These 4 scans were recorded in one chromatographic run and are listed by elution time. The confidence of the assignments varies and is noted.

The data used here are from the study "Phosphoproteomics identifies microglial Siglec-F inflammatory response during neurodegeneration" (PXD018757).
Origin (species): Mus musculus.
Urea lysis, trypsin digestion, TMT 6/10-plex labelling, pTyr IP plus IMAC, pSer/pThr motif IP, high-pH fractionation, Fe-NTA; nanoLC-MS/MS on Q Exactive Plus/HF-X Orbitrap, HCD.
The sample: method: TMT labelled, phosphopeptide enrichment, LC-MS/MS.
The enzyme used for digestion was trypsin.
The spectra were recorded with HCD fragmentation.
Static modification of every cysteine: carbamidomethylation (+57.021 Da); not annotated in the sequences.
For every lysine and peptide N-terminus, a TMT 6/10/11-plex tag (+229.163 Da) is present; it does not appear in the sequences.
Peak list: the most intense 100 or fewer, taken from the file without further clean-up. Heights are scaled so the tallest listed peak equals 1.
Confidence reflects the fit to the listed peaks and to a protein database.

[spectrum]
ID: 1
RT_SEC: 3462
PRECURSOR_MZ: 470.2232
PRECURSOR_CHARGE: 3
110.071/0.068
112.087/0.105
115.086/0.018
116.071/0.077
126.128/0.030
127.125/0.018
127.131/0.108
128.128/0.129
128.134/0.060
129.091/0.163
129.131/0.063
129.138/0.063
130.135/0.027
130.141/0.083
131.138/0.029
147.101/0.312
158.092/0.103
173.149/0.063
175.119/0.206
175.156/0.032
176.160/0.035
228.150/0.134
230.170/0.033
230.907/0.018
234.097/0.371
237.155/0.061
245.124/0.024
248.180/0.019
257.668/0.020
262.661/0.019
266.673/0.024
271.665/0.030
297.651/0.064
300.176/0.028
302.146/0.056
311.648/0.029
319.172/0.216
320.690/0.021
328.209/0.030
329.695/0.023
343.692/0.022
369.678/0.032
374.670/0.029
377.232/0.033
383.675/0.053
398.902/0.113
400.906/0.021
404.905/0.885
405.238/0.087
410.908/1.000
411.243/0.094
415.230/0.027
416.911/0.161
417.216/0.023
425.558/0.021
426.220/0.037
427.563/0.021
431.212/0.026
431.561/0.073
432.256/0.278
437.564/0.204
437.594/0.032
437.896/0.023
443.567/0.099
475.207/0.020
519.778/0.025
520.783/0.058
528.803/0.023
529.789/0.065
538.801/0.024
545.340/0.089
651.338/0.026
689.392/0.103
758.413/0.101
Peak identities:
  112.09 imm(R-NH3)
  126.13 tag reporter
  127.13 tag reporter
  127.13 tag reporter
  128.13 tag reporter
  128.13 tag reporter
  129.13 tag reporter
  129.14 tag reporter
  130.14 tag reporter
  130.14 tag reporter
  131.14 tag reporter
  158.09 y1-NH3+
  175.12 y1+
  228.15 b2-H3PO4++
  230.17 whole tag
  245.12 y2-NH3+
  302.15 y3-NH3+
  311.65 b3-H3PO4++
  319.17 y3+
  383.68 b5-H3PO4++
  415.23 y4-NH3+
  432.26 y4+
  437.56 precursor-H3PO4+++
  437.90 precursor-H3PO4+++ 13C
  545.34 y5+
  689.39 y7+
  758.41 y8-H3PO4+
Call: S(+79.97)RS(+79.97)GSIIGSR (70%) or S(+79.97)RSGS(+79.97)IIGSR (25%)
Too few site-determining ions to place the modification firmly.

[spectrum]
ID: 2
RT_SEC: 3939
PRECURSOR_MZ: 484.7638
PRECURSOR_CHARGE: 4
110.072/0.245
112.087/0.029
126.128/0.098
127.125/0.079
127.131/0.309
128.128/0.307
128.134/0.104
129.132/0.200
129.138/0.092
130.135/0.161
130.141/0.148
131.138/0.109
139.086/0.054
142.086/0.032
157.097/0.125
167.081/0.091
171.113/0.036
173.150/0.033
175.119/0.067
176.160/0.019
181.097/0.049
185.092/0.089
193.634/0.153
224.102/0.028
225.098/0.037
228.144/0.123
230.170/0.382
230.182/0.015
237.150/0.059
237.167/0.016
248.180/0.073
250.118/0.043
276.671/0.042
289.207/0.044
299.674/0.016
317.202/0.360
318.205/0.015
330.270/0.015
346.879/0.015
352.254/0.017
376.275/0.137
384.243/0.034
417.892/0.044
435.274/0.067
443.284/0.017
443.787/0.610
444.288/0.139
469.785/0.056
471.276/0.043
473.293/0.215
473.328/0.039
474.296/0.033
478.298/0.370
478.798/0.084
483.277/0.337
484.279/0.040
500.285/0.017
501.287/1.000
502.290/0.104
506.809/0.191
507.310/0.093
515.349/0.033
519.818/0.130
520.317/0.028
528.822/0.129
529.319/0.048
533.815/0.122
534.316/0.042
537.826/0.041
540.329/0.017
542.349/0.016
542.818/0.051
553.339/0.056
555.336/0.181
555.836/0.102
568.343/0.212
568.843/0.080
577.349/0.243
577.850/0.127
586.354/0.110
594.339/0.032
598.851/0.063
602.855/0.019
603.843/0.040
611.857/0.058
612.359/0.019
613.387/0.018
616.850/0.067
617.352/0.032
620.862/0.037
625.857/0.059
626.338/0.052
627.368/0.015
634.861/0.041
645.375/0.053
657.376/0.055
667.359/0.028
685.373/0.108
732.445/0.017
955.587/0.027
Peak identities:
  112.09 imm(R-NH3)
  126.13 tag reporter
  127.13 tag reporter
  127.13 tag reporter
  128.13 tag reporter
  128.13 tag reporter
  129.13 tag reporter
  129.14 tag reporter
  130.14 tag reporter
  130.14 tag reporter
  131.14 tag reporter
  157.10 int PS-CO
  167.08 int PS-H2O
  185.09 int PS
  230.17 whole tag
  289.21 a1+
  317.20 b1+
  318.21 b1+ 13C
  376.28 y1+
  417.89 y9+++
  435.27 y6-NH3++
  443.79 y6++
  444.29 y6++ 13C
  473.29 a3+
  474.30 a3+ 13C
  478.30 y7-H3PO4++
  478.80 y7-H3PO4++ 13C
  501.29 b3+
  502.29 b3+ 13C
  515.35 y2-NH3+
  528.82 y8-H3PO4++
  529.32 y8-H3PO4++ 13C
  577.35 y9-H3PO4++
  577.85 y9-H3PO4++ 13C
  620.86 y10-H3PO4++
  626.34 y9++
  657.38 a5+
  667.36 b5-H2O+
  685.37 b5+
  955.59 y7-H3PO4+
Call: SPSPSPTS(+79.97)PGSLRK (95%)
Molecular formula: C75[13C]8H141N20[15N]2O28P
Explained intensity: 63%

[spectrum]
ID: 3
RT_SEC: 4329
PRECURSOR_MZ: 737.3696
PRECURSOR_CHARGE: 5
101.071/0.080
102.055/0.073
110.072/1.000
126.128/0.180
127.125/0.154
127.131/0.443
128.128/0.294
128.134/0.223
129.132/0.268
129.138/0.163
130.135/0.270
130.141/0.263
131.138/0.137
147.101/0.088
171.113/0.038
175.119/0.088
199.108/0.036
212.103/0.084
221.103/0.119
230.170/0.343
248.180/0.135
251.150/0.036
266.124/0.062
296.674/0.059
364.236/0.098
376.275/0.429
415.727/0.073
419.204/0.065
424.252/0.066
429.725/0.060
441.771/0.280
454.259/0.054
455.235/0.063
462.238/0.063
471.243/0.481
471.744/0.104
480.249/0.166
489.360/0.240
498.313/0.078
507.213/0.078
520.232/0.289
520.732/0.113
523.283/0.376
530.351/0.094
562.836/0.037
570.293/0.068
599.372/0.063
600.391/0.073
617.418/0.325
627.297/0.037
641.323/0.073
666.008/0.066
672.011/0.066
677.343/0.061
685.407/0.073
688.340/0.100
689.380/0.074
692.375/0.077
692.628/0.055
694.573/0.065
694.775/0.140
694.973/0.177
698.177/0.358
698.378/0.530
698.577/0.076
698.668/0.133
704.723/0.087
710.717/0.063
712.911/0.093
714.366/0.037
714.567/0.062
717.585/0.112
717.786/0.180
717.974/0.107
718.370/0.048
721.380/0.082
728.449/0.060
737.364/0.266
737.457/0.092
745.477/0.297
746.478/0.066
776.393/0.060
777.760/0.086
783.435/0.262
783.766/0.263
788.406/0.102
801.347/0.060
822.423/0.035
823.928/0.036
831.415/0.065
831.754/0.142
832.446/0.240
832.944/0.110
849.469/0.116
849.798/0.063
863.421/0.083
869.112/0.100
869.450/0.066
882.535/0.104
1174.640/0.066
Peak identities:
  101.07 imm(Q)
  102.06 imm(E)
  110.07 imm(H)
  126.13 tag reporter
  127.13 tag reporter
  127.13 tag reporter
  128.13 tag reporter
  128.13 tag reporter
  129.13 tag reporter
  129.14 tag reporter
  130.14 tag reporter
  130.14 tag reporter
  131.14 tag reporter
  171.11 int PT-CO
  199.11 int PT
  230.17 whole tag
  251.15 int LH
  266.12 int HQ
  376.28 y1+
  429.73 b6-H3PO4++
  441.77 y5++
  454.26 b2+
  489.36 y2+
  498.31 y6++
  520.23 b7-H3PO4++
  520.73 b7-H3PO4++ 13C
  523.28 b3-H3PO4+
  562.84 y7++
  600.39 y3-NH3+
  617.42 y3+
  685.41 int PETK
  721.38 b5-H3PO4+
  728.45 y4-NH3+
  737.36 precursor^5
  745.48 y4+
  746.48 y4+ 13C
  783.44 y16+++
  783.77 y16+++ 13C
  801.35 b5-H2O+
  823.93 y12-NH3++
  832.45 y12++
  832.94 y12++ 13C
  849.47 y18+++
  849.80 y18+++ 13C
  882.54 y5+
  1174.64 y16++
Call: SHS(+79.97)PTHT(+79.97)PTPETKPPTEDELHQQIK (65%) or SHS(+79.97)PTHTPT(+79.97)PETKPPTEDELHQQIK (30%)
Too few site-determining ions to place the modification firmly.

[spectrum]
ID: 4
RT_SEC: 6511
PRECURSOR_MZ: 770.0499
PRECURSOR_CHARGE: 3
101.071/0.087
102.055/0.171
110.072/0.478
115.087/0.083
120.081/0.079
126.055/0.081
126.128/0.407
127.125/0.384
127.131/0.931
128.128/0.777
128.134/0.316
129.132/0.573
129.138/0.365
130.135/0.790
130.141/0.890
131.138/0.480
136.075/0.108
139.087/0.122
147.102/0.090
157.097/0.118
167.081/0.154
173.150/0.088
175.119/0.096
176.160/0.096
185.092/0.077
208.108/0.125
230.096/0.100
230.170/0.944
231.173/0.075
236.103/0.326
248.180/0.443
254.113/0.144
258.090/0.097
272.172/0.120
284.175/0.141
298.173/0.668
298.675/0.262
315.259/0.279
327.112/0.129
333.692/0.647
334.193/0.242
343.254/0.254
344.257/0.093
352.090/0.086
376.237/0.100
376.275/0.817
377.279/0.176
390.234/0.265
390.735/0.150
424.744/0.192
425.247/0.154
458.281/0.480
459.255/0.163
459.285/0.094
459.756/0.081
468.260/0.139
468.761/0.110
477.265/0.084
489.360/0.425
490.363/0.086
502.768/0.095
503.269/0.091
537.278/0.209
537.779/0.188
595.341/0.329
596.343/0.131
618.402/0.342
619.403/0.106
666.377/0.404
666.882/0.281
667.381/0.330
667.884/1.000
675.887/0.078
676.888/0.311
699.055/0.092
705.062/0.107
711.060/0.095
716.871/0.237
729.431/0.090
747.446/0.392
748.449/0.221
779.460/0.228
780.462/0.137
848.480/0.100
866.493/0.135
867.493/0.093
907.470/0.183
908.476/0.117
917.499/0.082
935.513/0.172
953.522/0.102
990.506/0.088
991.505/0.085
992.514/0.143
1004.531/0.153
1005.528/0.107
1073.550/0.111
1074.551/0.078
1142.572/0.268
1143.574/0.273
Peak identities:
  102.06 imm(E)
  110.07 imm(H)
  126.13 tag reporter
  127.13 tag reporter
  127.13 tag reporter
  128.13 tag reporter
  128.13 tag reporter
  129.13 tag reporter
  129.14 tag reporter
  130.14 tag reporter
  130.14 tag reporter
  131.14 tag reporter
  157.10 int SP-CO
  167.08 int SP-H2O
  185.09 int SP
  230.10 int PC-CO
  230.17 whole tag
  231.17 whole tag 13C
  258.09 int PC
  298.17 b3++
  298.68 b3++ 13C
  315.26 a1+
  333.69 b4++
  334.19 b4++ 13C
  343.25 b1+
  344.26 b1+ 13C
  352.09 int PSS(+79.97)
  376.28 y1+
  377.28 y1+ 13C
  390.23 b5++
  390.74 b5++ 13C
  424.74 b6-H2O++
  425.25 b6-H2O++ 13C
  458.28 b2+
  459.29 b2+ 13C
  468.26 b7-H2O++
  468.76 b7-H2O++ 13C
  477.27 b7++
  489.36 y2+
  490.36 y2+ 13C
  502.77 y6++
  503.27 y6++ 13C
  537.28 y7-H3PO4++
  537.78 y7-H3PO4++ 13C
  595.34 b3+
  596.34 b3+ 13C
  618.40 y3+
  619.40 y3+ 13C
  666.38 b4+
  667.38 b4+ 13C
  729.43 y4-H2O+
  747.45 y4+
  748.45 y4+ 13C
  779.46 b5+
  780.46 b5+ 13C
  848.48 b6-H2O+
  866.49 b6+
  867.49 b6+ 13C
  907.47 y5+
  908.48 y5+ 13C
  935.51 b7-H2O+
  953.52 b7+
  1004.53 y6+
  1005.53 y6+ 13C
  1073.55 y7-H3PO4+
  1074.55 y7-H3PO4+ 13C
Call: LDHALSSPSS(+79.97)PCEEIK (90%)
Molecular formula: C90[13C]8H161N22[15N]2O35PS
Explained intensity: 76%